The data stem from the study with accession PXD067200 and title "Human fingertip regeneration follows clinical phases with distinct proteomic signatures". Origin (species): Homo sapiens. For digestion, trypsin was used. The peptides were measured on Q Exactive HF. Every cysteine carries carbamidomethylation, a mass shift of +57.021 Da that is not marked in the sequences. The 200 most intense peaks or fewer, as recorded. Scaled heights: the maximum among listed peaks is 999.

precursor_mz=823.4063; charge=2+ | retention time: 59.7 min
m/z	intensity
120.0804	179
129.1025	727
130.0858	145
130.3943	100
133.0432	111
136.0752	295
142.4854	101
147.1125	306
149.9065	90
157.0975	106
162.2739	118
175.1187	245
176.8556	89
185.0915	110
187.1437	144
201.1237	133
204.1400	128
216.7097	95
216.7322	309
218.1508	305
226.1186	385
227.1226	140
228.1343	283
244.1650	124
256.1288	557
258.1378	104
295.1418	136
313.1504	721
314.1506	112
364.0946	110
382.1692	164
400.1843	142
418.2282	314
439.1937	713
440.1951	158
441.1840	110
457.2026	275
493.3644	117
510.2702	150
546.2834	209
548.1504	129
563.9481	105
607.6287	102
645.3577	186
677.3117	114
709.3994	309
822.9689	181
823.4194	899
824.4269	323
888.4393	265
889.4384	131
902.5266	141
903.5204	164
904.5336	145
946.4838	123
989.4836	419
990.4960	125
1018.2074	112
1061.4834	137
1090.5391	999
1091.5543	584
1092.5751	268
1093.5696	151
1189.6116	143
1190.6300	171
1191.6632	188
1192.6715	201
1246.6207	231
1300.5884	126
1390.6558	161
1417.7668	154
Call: [+27.9949]-QVGSGVTTDQVQAEAK - good, 90%
Monoisotopic mass: 1644.7955 Da
Precursor mass error: +1.6 ppm
Backbone bonds with an ion: 12 of 15
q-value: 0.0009
Measured neutral mass: 1644.798 Da
Fragment ions: 1090.54 y10 | 129.10 y1-H2O | 313.15 b3 | 439.19 b5-H2O | 256.13 b2 | 989.48 y9 | 418.23 y4 | 147.11 y1 | 218.15 y2 | 228.13 a2 | 457.20 b5 | 888.44 y8 | 1246.62 y12 | 546.28 y5 | 645.36 y6 | 382.17 b4-H2O | 1390.66 y14 | 440.20 b5-H2O isotope | 130.09 y1-NH3 | 1189.61 y11 | 400.18 b4 | 295.14 b3-H2O | 201.12 y2-NH3 | 889.44 y8 isotope | 314.15 b3 isotope | 157.10 int(VG)